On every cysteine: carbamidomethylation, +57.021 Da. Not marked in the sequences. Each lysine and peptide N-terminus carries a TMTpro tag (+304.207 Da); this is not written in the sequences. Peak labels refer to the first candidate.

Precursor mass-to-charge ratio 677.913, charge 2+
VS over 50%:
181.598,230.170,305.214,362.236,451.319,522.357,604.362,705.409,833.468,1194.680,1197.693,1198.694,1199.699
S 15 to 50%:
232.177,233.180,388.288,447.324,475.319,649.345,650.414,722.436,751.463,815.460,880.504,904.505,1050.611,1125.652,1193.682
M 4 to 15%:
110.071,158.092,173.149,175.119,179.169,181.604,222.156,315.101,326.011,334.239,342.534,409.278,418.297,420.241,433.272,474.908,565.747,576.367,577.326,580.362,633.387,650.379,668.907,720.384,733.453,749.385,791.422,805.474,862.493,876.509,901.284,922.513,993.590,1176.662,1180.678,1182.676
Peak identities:
305.214 cleaved tag
334.239 a1
362.236 b1
447.324 a2
451.319 y1
475.319 b2
522.357 y2
576.367 a3
604.362 b3
633.387 y3-NH3
650.414 y3
668.907 precursor-H2O^2+
705.409 b4
733.453 y4-H2O
751.463 y4
805.474 a5
815.460 b5-H2O
833.468 b5
862.493 y5-H2O
876.509 a6
880.504 y5
904.505 b6
993.590 y6
Likeliest peptide: GLETQAK - 99%
Cleavages seen: 6 of 6 | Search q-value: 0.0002

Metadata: organism=Mus musculus. Sample details: material: liver; mixed channels: liver from 8 mouse strains (129S1/SvImJ, A/J, C57BL/6J, CAST/EiJ, NOD/ShiLtJ, NZO/HlLtJ, PWK/PhJ, WSB/EiJ). The protease used was trypsin. Spectra from Orbitrap Eclipse, fragmentation method HCD.